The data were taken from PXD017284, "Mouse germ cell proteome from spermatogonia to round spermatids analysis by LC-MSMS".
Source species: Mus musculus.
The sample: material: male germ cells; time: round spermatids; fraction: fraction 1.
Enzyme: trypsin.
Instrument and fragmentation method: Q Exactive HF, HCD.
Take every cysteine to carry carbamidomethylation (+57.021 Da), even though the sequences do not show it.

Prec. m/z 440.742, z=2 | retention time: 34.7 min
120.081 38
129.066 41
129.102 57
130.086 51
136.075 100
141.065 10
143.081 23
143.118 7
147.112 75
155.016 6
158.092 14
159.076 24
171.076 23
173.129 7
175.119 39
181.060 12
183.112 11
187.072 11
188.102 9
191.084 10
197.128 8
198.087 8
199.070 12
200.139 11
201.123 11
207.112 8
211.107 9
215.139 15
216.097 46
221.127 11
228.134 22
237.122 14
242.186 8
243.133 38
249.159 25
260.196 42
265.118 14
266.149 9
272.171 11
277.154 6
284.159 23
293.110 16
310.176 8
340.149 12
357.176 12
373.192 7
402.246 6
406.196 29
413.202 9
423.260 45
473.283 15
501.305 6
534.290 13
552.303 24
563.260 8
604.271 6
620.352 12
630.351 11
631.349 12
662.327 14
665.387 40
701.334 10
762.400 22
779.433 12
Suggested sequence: TNLEYLK, probability 0.99
Matched intensity: 48% | Bonds covered: 6 of 6 | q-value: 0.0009 | Protein match: Structural maintenance of chromosomes protein 6 (Smc6, Q924W5) | Residues: 275-281 | Taxon: Mus musculus | Precursor neutral mass: 879.469 Da | Residues the ladder does not order: none
Peaks accounted for: 129.102 [y1-H2O], 130.086 [y1-NH3], 136.075 [immonium Y], 147.112 [y1], 188.102 [a2], 198.087 [b2-H2O], 199.070 [b2-NH3], 216.097 [b2], 242.186 [y2-H2O], 260.196 [y2], 357.176 [int NLE], 406.196 [int LEY], 423.260 [y3], 534.290 [y4-H2O], 552.303 [y4], 665.387 [y5], 762.400 [y6-NH3], 779.433 [y6]